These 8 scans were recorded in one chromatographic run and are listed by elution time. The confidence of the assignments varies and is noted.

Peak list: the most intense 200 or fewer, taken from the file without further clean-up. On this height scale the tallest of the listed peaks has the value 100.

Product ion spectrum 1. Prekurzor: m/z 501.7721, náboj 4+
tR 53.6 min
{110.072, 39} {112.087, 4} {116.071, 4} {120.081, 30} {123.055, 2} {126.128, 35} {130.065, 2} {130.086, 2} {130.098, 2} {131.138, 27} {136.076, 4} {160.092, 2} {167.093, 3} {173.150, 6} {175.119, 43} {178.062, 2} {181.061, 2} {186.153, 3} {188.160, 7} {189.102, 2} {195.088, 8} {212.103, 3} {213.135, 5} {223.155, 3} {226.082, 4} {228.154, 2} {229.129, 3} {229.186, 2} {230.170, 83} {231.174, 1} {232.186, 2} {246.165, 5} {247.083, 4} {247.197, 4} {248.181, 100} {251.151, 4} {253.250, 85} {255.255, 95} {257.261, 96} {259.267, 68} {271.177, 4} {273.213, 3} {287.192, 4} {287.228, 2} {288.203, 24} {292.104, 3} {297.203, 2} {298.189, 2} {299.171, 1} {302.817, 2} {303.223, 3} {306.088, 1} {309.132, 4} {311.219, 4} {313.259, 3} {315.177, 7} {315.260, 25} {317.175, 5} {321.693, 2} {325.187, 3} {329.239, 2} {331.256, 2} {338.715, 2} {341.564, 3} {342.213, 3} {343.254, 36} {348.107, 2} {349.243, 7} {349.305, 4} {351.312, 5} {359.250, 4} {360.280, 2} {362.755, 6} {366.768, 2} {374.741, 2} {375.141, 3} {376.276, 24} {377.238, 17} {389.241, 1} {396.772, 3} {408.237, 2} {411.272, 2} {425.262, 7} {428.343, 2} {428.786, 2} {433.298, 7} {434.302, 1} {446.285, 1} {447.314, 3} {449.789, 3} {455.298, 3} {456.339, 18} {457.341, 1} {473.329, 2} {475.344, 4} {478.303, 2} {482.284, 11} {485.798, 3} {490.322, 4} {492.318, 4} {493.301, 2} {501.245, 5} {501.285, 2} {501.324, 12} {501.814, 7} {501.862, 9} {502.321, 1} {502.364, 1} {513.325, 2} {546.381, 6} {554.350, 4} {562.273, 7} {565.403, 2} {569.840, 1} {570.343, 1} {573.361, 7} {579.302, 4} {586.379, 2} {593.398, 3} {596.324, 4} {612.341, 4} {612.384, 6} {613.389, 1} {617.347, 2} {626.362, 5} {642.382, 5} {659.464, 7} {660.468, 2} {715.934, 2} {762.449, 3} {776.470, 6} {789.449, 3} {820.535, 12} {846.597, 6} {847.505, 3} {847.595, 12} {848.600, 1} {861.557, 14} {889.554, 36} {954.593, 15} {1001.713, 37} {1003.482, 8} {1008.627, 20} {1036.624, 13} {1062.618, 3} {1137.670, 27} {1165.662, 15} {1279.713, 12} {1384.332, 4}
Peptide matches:
- [TMT6plex]-R[Methyl]FQTLFENENGHIR (prob. 80%)
Interpreted peaks:
175.12	y1
288.20	y2
425.26	y3
213.14	y3^2
482.28	y4
596.32	y5
776.47	b4
889.55	b5
1036.62	b6
1165.66	b7
1279.71	b8
271.18	y2-NH3
408.24	y3-NH3
579.30	y5-NH3
861.56	a5
1008.63	a6
1137.67	a7
110.07	immonium H
112.09	immonium R-NH3
120.08	immonium F
230.17	intact tag
126.13	reporter
131.14	reporter
231.17	intact tag 13C

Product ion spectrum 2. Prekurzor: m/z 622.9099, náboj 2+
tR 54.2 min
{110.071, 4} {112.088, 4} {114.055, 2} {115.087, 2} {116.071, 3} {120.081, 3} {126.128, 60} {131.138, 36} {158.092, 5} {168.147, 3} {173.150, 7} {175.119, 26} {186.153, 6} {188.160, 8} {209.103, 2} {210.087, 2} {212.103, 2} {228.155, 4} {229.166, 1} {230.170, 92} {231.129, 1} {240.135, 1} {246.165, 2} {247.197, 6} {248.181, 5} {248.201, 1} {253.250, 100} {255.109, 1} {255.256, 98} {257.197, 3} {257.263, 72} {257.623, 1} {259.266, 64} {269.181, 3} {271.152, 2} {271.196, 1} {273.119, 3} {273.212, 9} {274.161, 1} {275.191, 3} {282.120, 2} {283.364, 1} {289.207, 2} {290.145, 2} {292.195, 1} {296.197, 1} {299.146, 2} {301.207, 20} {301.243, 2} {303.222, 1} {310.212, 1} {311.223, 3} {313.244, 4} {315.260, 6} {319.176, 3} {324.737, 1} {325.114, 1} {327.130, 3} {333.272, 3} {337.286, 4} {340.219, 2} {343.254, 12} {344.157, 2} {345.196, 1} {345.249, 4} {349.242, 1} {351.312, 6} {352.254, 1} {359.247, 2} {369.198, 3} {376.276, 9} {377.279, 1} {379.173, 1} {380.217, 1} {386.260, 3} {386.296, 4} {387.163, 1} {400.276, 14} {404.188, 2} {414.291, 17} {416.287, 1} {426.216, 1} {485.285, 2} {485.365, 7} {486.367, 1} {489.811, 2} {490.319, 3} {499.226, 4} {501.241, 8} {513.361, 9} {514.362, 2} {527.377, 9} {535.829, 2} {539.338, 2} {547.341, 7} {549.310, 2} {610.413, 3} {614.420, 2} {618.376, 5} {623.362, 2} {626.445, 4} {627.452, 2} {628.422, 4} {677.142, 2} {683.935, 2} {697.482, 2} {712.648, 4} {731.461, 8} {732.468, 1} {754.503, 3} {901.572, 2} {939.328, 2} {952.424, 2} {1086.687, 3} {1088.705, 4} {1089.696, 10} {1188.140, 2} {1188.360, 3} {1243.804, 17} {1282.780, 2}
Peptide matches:
- [TMT6plex]-LGILAGNK[TMT6plex] with an M+1 precursor (prob. 90%)
Calculated monoisotopic mass: 1242.8066 Da
Species: Pisum sativum
Order not fixed by the main ion series: none
Interpreted peaks:
376.28	y1
490.32	y2
547.34	y3
618.38	y4
731.46	y5
901.57	y7
343.25	b1
400.28	b2
513.36	b3
626.45	b4
697.48	b5
754.50	b6
359.25	y1-NH3
315.26	a1
485.37	a3
230.17	intact tag
126.13	reporter
131.14	reporter
377.28	y1 13C
486.37	a3 13C
514.36	b3 13C
627.45	b4 13C
732.47	y5 13C

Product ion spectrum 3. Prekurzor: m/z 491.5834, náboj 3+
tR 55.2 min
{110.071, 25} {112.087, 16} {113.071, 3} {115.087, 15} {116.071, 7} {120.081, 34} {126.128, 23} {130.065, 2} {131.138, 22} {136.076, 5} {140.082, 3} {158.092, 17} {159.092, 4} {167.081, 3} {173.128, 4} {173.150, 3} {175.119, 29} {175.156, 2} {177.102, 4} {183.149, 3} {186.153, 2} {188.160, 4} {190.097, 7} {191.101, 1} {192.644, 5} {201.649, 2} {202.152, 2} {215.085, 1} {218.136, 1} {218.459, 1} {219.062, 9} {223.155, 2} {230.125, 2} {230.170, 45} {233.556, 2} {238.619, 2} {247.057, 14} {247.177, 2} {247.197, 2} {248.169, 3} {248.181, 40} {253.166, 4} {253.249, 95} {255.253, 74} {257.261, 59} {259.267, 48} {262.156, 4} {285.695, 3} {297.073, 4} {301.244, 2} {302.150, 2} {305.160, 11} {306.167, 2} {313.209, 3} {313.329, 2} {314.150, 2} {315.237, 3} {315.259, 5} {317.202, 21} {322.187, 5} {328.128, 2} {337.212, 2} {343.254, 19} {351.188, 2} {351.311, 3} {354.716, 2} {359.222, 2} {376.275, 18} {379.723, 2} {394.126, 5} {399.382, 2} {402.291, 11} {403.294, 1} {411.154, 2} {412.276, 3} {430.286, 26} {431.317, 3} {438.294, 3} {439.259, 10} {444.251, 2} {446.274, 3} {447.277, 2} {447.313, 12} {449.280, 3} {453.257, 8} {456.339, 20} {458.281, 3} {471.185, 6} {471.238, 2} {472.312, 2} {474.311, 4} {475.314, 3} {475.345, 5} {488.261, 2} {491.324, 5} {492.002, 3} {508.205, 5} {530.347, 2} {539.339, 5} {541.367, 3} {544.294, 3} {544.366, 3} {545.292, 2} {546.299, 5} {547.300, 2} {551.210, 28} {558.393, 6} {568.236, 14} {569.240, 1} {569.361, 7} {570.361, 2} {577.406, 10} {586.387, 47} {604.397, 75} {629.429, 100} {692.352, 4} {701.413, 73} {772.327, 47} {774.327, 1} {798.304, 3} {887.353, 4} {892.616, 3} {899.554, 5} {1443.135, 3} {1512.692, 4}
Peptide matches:
- [+229.1629]-SIRN[+0.9840]GFPC[+45.9877]FR (prob. 90%)
Species: Pisum sativum
Interpreted peaks:
175.12	y1
322.19	y2
471.19	y3
568.24	y4
772.33	y6
887.35	y7
317.20	b1
430.29	b2
586.39	b3
701.41	b4
379.72	b5^2
453.26	b6^2
158.09	y1-NH3
305.16	y2-NH3
551.21	y4-NH3
412.28	b2-H2O
569.36	b3-NH3
444.25	b6-H2O^2
402.29	a2
558.39	a3
302.15	int GFP
394.13	int FPC[+45.9877]
112.09	immonium R-NH3
120.08	immonium F
230.17	intact tag
126.13	reporter
131.14	reporter
403.29	a2 13C
569.24	y4 13C
570.36	b3-NH3 13C

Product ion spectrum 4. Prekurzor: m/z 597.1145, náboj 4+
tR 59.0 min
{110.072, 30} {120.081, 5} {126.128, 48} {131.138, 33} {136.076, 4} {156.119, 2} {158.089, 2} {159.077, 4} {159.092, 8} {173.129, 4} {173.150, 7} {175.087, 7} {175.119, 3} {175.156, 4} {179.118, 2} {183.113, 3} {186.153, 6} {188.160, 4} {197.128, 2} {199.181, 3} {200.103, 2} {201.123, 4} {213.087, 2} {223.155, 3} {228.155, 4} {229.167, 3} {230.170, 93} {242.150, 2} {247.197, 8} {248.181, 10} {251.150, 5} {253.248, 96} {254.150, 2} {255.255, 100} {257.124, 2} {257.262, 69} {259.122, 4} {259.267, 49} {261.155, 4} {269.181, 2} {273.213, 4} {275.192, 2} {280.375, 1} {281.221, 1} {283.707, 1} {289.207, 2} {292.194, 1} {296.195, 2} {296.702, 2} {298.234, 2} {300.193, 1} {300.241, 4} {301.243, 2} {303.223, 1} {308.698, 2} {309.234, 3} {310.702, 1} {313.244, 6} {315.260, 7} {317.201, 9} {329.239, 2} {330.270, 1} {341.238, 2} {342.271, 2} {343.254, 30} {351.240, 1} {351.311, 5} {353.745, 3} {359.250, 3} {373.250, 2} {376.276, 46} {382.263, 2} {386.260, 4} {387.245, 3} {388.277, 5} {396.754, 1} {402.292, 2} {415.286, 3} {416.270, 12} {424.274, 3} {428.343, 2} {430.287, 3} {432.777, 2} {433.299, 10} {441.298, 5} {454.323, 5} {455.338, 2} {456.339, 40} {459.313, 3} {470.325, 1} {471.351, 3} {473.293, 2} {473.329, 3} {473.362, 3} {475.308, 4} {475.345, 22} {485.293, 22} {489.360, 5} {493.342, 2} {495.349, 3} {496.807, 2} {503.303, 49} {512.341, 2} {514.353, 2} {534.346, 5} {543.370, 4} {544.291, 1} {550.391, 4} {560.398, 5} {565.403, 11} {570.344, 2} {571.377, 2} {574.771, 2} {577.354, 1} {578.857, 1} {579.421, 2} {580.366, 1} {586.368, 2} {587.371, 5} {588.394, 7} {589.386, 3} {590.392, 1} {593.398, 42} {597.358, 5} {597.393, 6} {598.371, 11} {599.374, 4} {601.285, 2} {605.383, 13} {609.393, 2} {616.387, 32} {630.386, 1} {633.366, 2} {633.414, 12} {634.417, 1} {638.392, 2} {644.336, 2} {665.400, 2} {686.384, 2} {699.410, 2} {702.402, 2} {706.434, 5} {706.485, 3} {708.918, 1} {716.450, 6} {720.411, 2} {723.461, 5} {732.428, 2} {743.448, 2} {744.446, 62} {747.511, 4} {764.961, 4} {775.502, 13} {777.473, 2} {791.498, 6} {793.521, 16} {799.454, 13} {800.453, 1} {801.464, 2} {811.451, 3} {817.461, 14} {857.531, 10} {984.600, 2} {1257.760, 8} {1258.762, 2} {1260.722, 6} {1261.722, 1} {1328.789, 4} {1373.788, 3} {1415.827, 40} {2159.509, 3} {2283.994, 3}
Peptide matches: unknown

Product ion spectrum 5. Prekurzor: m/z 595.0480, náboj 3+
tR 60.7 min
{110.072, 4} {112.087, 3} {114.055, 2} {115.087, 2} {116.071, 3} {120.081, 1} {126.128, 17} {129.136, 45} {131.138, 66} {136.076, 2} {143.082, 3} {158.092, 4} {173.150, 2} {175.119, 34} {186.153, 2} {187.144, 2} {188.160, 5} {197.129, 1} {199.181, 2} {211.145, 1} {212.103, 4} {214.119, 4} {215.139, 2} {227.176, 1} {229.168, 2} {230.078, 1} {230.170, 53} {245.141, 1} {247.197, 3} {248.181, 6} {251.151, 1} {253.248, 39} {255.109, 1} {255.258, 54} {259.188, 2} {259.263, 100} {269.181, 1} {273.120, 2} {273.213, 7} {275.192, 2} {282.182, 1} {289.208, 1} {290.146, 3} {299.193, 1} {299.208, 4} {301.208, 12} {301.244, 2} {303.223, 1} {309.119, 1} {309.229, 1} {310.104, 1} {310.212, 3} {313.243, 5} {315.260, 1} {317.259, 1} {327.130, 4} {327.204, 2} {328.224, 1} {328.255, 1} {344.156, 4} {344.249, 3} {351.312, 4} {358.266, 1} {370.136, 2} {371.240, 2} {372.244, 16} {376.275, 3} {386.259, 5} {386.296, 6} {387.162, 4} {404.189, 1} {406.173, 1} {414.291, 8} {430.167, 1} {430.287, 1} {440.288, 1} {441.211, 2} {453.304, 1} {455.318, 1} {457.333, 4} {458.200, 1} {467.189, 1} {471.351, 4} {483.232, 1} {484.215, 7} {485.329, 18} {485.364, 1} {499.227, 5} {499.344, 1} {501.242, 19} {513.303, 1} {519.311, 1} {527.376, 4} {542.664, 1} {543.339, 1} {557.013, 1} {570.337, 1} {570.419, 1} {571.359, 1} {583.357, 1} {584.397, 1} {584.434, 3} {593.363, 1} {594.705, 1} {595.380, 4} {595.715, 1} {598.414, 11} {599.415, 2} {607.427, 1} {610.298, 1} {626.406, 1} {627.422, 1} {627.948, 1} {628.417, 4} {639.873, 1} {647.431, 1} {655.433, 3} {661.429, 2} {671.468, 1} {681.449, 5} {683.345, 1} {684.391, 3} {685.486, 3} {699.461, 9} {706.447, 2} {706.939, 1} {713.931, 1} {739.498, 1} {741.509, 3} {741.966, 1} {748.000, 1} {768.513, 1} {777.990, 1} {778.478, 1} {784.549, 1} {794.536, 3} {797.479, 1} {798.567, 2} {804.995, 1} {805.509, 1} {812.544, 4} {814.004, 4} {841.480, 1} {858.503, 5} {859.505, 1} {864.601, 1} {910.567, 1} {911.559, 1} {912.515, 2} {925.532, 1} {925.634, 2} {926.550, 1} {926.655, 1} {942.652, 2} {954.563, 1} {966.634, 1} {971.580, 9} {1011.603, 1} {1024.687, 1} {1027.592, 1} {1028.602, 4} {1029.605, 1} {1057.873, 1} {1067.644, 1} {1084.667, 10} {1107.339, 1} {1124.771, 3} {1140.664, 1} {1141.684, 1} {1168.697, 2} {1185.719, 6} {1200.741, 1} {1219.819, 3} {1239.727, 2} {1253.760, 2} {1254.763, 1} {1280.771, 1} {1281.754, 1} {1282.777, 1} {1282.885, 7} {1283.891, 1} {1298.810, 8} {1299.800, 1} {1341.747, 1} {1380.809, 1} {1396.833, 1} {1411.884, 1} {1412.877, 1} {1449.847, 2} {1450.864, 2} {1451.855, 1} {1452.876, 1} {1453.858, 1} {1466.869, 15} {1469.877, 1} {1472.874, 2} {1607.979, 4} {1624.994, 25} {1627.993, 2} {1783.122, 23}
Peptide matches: no peptide assigned

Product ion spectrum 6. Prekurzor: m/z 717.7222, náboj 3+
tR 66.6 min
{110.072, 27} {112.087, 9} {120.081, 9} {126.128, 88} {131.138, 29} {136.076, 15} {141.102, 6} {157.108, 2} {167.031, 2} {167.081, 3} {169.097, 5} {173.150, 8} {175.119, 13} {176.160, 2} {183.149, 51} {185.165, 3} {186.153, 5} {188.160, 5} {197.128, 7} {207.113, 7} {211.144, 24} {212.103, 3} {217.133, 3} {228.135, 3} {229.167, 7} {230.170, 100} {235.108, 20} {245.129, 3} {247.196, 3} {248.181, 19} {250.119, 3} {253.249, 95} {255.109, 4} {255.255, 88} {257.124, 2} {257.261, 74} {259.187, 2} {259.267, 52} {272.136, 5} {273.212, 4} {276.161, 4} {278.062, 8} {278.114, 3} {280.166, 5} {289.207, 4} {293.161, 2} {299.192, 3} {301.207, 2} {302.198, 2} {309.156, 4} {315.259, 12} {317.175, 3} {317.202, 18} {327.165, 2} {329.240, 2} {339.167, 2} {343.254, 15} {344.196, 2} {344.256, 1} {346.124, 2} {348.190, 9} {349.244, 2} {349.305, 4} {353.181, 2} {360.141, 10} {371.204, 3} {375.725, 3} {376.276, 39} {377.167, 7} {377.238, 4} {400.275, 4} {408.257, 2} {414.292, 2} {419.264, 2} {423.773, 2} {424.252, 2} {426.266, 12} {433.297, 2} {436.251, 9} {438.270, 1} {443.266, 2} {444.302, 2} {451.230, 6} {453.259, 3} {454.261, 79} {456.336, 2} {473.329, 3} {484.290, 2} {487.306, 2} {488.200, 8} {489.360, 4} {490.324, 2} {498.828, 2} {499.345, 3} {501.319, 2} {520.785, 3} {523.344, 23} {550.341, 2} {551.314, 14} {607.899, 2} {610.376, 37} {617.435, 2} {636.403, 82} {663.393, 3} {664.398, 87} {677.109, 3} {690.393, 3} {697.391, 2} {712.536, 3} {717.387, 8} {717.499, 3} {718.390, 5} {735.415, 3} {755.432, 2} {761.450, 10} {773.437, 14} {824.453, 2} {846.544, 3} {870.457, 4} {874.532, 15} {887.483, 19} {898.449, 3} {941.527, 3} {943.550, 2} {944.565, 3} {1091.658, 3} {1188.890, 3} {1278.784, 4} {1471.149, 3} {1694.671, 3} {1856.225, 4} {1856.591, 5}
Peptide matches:
- [+229.1629]-SHPLPIC[+45.9877]QINYSFK[+229.1629] (prob. 90%)
Species: Pisum sativum
Interpreted peaks:
376.28	y1
523.34	y2
610.38	y3
773.44	y4
887.48	y5
317.20	b1
454.26	b2
551.31	b3
276.16	b3^2
664.40	b4
761.45	b5
874.53	b6
755.43	y4-H2O
870.46	y5-NH3
436.25	b2-H2O
289.21	a1
426.27	a2
636.40	a4
846.54	a6
360.14	int PIC[+45.9877]
488.20	int PIC[+45.9877]Q
110.07	immonium H
120.08	immonium F
136.08	immonium Y
230.17	intact tag
126.13	reporter
131.14	reporter

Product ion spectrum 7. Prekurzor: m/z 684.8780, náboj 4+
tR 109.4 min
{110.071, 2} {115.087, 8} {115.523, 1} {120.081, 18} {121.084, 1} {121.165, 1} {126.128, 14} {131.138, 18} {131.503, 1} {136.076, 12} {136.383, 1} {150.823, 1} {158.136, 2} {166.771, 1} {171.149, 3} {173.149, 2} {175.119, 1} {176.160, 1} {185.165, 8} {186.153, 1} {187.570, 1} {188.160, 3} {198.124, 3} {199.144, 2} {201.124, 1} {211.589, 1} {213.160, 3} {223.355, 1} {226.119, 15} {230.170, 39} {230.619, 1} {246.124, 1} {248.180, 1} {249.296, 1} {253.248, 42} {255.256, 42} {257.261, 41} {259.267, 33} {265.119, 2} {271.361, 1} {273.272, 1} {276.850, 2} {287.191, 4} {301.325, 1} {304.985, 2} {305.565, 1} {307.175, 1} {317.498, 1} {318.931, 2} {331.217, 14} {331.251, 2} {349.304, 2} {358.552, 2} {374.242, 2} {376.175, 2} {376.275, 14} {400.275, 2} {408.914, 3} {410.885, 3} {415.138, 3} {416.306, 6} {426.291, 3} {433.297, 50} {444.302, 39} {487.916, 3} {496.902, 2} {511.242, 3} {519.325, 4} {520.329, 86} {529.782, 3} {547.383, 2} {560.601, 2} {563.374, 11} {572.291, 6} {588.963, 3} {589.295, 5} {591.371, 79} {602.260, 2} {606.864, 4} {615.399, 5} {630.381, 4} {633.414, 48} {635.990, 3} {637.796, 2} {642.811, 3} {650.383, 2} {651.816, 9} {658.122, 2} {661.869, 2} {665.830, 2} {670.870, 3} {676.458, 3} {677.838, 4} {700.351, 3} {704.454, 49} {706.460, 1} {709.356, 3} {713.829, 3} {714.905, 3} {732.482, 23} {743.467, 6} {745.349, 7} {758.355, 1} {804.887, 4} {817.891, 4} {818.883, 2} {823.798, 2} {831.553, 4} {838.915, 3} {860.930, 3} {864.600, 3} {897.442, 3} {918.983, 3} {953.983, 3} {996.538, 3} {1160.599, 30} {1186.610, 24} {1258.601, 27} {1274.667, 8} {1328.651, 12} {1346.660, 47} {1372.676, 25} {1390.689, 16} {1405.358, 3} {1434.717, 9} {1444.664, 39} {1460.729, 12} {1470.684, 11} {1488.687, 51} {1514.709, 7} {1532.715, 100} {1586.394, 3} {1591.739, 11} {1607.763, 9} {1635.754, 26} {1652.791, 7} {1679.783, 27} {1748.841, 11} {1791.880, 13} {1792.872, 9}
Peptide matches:
- [TMT6plex]-TLFLPQYTDADFILVVLSGK[TMT6plex], carrying a calcium ion in place of two protons (+37.947 Da) at an undetermined site (prob. 45%)
- [TMT6plex]-TIFLPQYTDADFILVVLSGK[TMT6plex] with a calcium ion in place of two protons (+37.947 Da) (unlocalised) (prob. 45%)
The sequence fits with Ile and with Leu.
Interpreted peaks, taking the likeliest candidate:
376.28	y1
433.30	y2
520.33	y3
633.41	y4
732.48	y5
831.55	y6
331.22	b1
444.30	b2
591.37	b3
704.45	b4
1346.66	b9
1532.72	b11
1679.78	b12
615.40	y4-H2O
426.29	b2-H2O
1328.65	b9-H2O
1514.71	b11-H2O
416.31	a2
563.37	a3
676.46	a4
171.15	int VV-CO
185.17	int LV-CO
198.12	int PQ-CO
199.14	int VV
201.12	int LS
213.16	int LV
226.12	int PQ
265.12	int YT
374.24	int LFL
120.08	immonium F
136.08	immonium Y
230.17	intact tag
126.13	reporter
131.14	reporter
121.08	immonium F 13C

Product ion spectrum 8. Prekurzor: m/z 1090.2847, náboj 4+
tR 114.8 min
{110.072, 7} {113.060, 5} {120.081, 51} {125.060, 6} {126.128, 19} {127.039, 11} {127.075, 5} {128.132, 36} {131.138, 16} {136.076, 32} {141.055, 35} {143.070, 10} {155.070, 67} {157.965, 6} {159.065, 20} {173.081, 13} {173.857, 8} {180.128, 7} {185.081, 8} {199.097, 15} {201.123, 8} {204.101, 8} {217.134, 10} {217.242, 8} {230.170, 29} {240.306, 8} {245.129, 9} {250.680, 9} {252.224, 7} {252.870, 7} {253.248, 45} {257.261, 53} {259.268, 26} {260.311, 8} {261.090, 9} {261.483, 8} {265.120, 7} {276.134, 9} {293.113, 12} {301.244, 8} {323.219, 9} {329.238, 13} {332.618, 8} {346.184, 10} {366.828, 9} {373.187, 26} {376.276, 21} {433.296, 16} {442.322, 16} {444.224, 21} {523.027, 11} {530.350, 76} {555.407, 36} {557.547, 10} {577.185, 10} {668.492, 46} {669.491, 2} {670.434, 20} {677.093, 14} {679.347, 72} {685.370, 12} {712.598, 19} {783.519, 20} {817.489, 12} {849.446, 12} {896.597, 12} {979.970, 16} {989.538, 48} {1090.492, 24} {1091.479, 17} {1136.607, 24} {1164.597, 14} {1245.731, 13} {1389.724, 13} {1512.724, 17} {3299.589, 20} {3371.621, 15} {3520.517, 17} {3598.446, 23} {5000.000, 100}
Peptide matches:
- [+229.1629]-VLLLC[+45.9877]GDFM[+15.9949]EDYEAMVPFQALQAFGITVDAVC[+45.9877]PGK[+229.1629] with an M+1 precursor (prob. 35%)
- [+229.1629]-VLLLC[+45.9877]GDFMEDYEAM[+15.9949]VPFQALQAFGITVDAVC[+45.9877]PGK[+229.1629] with an M+1 precursor (prob. 30%)
- [+229.1629]-VLLLC[+45.9877]GDFM[+15.9949]EDYEAMVPFQALQ[+0.9840]AFGITVDAVC[+45.9877]PGK[+229.1629] (prob. 10%)
- [+229.1629]-VLLLC[+45.9877]GDFM[+15.9949]EDYEAMVPFQ[+0.9840]ALQAFGITVDAVC[+45.9877]PGK[+229.1629] (prob. 10%)
Species: Pisum sativum
Interpreted peaks, taking the likeliest candidate:
376.28	y1
433.30	y2
530.35	y3
679.35	y4
849.45	y6
1164.60	y9
329.24	b1
442.32	b2
555.41	b3
668.49	b4
817.49	b5
989.54	b7
1136.61	b8
180.13	y1-NH3^2
301.24	a1
276.13	int AFG
373.19	int PFQ
444.22	int PFQA
685.37	int PFQALQ
120.08	immonium F
136.08	immonium Y
230.17	intact tag
126.13	reporter
128.13	reporter
131.14	reporter
669.49	b4 13C

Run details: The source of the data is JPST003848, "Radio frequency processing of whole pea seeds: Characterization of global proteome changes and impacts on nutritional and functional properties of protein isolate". The sample was prepared from Lathyrus oleraceus subsp. oleraceus. The peptides come from proteins digested with trypsin. Source instrument: Q Exactive.